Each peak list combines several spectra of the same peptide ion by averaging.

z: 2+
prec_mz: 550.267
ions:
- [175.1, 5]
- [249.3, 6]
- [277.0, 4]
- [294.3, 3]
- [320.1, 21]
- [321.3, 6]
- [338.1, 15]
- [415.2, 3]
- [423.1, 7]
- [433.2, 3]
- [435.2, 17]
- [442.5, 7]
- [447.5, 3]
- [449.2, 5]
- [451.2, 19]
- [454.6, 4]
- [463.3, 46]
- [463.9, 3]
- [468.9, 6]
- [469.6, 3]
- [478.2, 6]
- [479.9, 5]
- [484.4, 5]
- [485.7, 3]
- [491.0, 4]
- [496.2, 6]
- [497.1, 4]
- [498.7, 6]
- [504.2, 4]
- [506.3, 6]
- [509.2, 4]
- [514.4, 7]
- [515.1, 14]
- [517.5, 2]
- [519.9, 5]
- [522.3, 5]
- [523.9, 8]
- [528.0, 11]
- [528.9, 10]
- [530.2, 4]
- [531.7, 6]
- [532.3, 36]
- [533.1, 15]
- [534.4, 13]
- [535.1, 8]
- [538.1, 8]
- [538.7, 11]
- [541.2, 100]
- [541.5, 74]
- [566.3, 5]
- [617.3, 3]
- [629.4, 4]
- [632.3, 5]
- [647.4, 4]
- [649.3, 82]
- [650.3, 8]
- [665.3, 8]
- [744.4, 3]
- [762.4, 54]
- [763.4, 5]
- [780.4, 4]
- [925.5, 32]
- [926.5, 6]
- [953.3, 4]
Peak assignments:
435.2,y4+
534.4,y5+
649.3,y6+
762.4,y7+
925.5,y8+
463.3,y8++
175.1,b2+
338.1,b3+
451.2,b4+
566.3,b5+
665.3,b6+
632.3,y6-NH3+
744.4,y7-H2O+
320.1,b3-H2O+
433.2,b4-H2O+
541.2,precursor-H2O++
650.3,y6+ 13C
763.4,y7+ 13C
926.5,y8+ 13C
Match: SSYIDVNSSK 99%
PTMs: none
Elemental formula: C46H74N12O19
Monoisotopic mass: 1098.5193 Da
Protein: Probable GTP cyclohydrolase-2 (rib1, Q9P7M9)
Location: 138-147
Species: Schizosaccharomyces pombe

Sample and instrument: Source organism: Schizosaccharomyces pombe. Fragmentation technique: CID. MS2 resolution: low (0.5 m/z tolerance).